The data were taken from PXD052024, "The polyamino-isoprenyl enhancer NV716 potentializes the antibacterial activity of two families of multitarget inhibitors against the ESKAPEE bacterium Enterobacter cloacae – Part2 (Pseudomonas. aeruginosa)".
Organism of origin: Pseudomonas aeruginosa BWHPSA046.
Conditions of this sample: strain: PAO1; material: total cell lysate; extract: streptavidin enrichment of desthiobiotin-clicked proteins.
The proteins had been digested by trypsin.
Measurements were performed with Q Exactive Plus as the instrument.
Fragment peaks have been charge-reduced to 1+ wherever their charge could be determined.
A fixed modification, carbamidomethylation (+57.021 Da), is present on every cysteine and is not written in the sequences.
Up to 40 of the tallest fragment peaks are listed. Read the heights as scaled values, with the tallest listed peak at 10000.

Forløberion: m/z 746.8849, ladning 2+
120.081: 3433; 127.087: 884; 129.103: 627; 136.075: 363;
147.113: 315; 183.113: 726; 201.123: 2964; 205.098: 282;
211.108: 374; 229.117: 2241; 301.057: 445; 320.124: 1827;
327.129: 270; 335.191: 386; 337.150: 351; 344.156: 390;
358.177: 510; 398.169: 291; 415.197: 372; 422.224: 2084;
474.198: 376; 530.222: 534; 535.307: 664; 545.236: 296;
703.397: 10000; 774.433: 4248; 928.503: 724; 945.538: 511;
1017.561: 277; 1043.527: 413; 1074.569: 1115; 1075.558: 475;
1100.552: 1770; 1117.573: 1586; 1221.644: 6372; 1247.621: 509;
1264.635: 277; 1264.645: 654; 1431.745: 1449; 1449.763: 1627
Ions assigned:
147.113	y1
335.191	y3
422.224	y4
535.307	y5
703.397	y7
774.433	y8
945.538	y9
1117.573	y11
1264.645	y12
229.117	b2
129.103	y1-H2O
928.503	y9-NH3
1043.527	y10-NH3
1100.552	y11-NH3
1247.621	y12-NH3
211.108	b2-H2O
358.177	b3-H2O
415.197	b4-H2O
530.222	b5-H2O
201.123	a2
205.098	internal FG
320.124	internal FGD
344.156	internal GDK(carb)
120.081	immonium F
Best candidate: EVFGDK(carb)APAISSTK
Assignment confidence: 90%
Competing matches: n/a
Modified residues: carbamylation on K6; Precursor mass error: -1.1 ppm; Explained intensity: 71%; Cleavages seen: 9 of 13; Organism: Pseudomonas aeruginosa; Precursor neutral mass: 1491.755 Da; Residues whose order the peaks leave open: E1-V2, G4-D5, P8-A9, S12-T13